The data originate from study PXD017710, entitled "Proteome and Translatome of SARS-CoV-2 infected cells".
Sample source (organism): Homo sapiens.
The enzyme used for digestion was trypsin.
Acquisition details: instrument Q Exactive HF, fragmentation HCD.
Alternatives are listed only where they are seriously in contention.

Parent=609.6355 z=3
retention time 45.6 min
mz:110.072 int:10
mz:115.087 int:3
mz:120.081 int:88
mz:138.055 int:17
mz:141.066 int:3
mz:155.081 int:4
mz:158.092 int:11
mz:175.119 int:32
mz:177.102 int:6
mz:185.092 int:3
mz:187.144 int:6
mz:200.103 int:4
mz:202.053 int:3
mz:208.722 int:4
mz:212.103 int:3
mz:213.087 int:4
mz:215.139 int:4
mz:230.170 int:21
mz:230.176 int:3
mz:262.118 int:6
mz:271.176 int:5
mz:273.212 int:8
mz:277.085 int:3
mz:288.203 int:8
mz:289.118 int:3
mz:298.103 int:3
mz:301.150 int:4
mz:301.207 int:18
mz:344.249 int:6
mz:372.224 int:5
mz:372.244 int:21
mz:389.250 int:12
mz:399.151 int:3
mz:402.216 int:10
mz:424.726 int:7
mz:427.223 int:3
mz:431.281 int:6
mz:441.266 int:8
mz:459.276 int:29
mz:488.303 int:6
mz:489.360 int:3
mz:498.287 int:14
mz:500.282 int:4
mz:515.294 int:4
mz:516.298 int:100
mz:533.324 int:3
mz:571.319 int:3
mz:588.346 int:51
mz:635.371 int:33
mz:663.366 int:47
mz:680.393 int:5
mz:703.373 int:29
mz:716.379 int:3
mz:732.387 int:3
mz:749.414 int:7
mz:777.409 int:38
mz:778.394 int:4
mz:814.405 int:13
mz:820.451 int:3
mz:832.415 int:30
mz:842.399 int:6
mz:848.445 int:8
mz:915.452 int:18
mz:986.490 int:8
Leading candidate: (tmt)-AASGFNAM(ox)EDAQTLR, probability 0.99
Molecular formula: C73[13C]4H124N21[15N]O27S | Backbone bonds with an ion: 13 of 14 | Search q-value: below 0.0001 | Residues whose order the peaks leave open: A11-Q12
Assigned peaks: 120.081: imm F, 158.092: y1-17, 175.119: y1, 187.144: int. TL-28, 200.103: int. AQ, 215.139: int. TL, 230.170: whole tag, 262.118: int. FN, 271.176: y2-17, 273.212: a1, 277.085: int. M(ox)E, 288.203: y2, 301.150: int. AQT, 301.207: b1, 344.249: a2, 372.224: y3-17, 372.244: b2, 389.250: y3, 431.281: a3, 441.266: b3-18, 459.276: b3, 488.303: a4, 498.287: b4-18, 500.282: y4-17, 516.298: b4, 571.319: y5-17, 588.346: y5, 635.371: a5, 663.366: b5, 703.373: y6, 749.414: a6, 777.409: b6, 814.405: y7-18, 820.451: a7, 832.415: y7, 848.445: b7, 915.452: y8-64, 986.490: y9-64